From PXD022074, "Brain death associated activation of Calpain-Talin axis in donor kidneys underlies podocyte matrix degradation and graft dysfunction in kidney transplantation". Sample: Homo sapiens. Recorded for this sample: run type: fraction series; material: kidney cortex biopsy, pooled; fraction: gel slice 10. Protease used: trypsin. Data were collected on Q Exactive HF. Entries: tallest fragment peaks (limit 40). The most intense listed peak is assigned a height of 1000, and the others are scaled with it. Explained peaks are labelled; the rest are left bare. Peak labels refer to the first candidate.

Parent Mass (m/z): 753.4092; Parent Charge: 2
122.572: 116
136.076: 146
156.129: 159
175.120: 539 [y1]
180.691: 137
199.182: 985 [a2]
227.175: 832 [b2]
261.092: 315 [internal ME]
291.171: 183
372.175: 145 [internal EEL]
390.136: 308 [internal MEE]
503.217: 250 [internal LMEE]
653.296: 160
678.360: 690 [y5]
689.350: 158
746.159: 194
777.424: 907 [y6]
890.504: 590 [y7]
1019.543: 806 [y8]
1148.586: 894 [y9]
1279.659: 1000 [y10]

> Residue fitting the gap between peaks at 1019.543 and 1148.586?
The distance between the peaks is 129.043, which fits the residue mass of glutamate (E), 129.043.

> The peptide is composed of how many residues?
Number of residues: 12.

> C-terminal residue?
It is arginine (R).

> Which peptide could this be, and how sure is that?
LLMEELVNFIER
Certainty: 0.99
Alternatives: n/a

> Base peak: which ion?
Ion y10 is the peak at m/z 1279.659: the last 10 residues (MEELVNFIER), charge 1+.

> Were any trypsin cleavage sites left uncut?
The peptide contains none.